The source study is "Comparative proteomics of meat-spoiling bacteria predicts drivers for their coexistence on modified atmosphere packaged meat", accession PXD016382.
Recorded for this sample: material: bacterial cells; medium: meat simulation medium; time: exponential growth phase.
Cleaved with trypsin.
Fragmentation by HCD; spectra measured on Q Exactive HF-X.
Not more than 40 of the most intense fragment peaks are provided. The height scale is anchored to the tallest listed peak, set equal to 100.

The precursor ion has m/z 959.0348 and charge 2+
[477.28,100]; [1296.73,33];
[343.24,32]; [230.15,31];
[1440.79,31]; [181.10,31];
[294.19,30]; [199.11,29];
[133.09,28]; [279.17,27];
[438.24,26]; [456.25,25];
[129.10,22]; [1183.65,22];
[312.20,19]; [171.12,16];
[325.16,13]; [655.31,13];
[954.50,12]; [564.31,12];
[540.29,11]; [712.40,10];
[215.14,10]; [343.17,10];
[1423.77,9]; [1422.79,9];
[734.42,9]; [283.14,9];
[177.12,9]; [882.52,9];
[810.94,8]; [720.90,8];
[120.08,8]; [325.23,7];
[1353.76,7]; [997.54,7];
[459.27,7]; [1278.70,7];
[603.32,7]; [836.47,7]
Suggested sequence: TKIPANSAVDSVIGSPTLF (98%)
Mods: none | Chemical formula: C86H141N21O28 | Precursor mass error: +15.4 ppm | Intensity explained: 73% | Bond coverage: 9 of 18 | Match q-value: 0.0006 | Observed mass: 1916.055 Da | Peptide ends: one end was not made by the enzyme | Stretches of unproven order: T1-K2, P4-V9, S11-V12, P16-T17, L18-F19
Peak assignments: 279.17 = y2 | 477.28 = y4 | 564.31 = y5 | 734.42 = y7 | 230.15 = b2 | 343.24 = b3 | 882.52 = b9 | 997.54 = b10 | 1183.65 = b12 | 1296.73 = b13 | 1353.76 = b14 | 1440.79 = b15 | 720.90 = b15^2 | 459.27 = y4-H2O | 603.32 = y6-H2O | 325.23 = b3-H2O | 810.94 = b17-H2O^2 | 171.12 = internal AV | 181.10 = internal PT-H2O | 199.11 = internal PT | 215.14 = internal TL | 283.14 = internal PAN | 294.19 = internal PTL-H2O | 312.20 = internal PTL | 343.17 = internal GSPT | 540.29 = internal PANSAV | 120.08 = immonium F